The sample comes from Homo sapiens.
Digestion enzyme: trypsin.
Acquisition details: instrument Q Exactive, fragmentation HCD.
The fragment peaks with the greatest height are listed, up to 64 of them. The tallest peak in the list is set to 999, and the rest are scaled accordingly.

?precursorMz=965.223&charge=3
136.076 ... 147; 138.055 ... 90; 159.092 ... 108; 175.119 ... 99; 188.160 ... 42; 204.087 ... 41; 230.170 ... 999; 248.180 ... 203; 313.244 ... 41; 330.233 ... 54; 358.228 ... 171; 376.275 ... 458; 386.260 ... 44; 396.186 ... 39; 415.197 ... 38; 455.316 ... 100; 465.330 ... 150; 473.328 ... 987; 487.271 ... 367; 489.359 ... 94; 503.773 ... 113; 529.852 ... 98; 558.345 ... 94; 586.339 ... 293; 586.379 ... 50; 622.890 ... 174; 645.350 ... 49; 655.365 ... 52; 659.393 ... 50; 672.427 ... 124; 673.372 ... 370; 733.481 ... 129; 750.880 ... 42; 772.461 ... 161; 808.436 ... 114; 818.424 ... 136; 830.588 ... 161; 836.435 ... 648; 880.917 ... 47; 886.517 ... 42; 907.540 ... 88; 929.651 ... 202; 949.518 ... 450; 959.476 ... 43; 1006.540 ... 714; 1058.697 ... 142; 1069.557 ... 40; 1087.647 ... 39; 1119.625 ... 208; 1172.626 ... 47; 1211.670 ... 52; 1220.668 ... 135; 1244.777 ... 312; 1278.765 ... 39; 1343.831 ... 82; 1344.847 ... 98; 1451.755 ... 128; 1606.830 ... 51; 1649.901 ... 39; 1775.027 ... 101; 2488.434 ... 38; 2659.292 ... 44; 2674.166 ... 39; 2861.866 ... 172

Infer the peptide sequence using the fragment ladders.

The precursor sits at m/z 965.223 with charge 3+, so the neutral mass is 2892.647 Da.

Start at 19.018 (water plus a proton) and follow the y series from the C-terminus:
y1 376.275: +357.257 = K(+229.16)
y2 473.328: +97.053 = P
y3 830.588: +357.260 = K(+229.16)
y4 929.651: +99.063 = V
y5 1058.697: +129.046 = E
y6 1244.777: +186.080 = W
Remainder from the last y ion to MH+: 1648.88 = unidentified residues

b series, read from the N-terminus, beginning at a proton (1.007):
b1 358.228: +357.221 = Q with the terminal +229.16
b2 487.271: +129.043 = E
b3 586.339: +99.068 = V
b4 673.372: +87.033 = S
b5 836.435: +163.063 = Y
b6 949.518: +113.083 = L/I
b7 1006.540: +57.022 = G
b8 1119.625: +113.085 = L/I
b9 1220.668: +101.043 = T
b(n) 1451.755: +231.087 = tentatively A + C(+57.02), order unknown
b(n) 1649.901: +198.146 = a gap consistent with V + V

From these steps alone: (tmt)-QEVSYLGLT[231.087 Da][198.146 Da]WEVK(tmt)PK(tmt). Leu and Ile weigh the same, so both are written L.

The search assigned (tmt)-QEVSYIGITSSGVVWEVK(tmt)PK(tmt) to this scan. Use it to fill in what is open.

Gap 231.087 -> SSG (231.086)
Gap 198.146 -> VV (198.137)
Whole peptide: calculated 2892.657 Da, measured 2892.647.

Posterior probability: 0.99
Fragment annotation: 136.08 immonium Y, 159.09 immonium W, 230.17 tag ion, 330.23 a1, 358.23 b1, 376.28 y1, 415.20 VWE internal, 455.32 y2-18, 465.33 y4(2+), 473.33 y2, 487.27 b2, 529.85 y5(2+), 558.35 a3, 586.34 b3, 586.38 EVK(tmt) internal, 622.89 y6(2+), 655.37 b4-18, 672.43 y7(2+), 673.37 b4, 808.44 a5, 818.42 b5-18, 830.59 y3, 836.44 b5, 929.65 y4, 949.52 b6, 1006.54 b7, 1058.70 y5, 1119.63 b8, 1220.67 b9, 1244.78 y6, 1451.76 b12, 1649.90 b14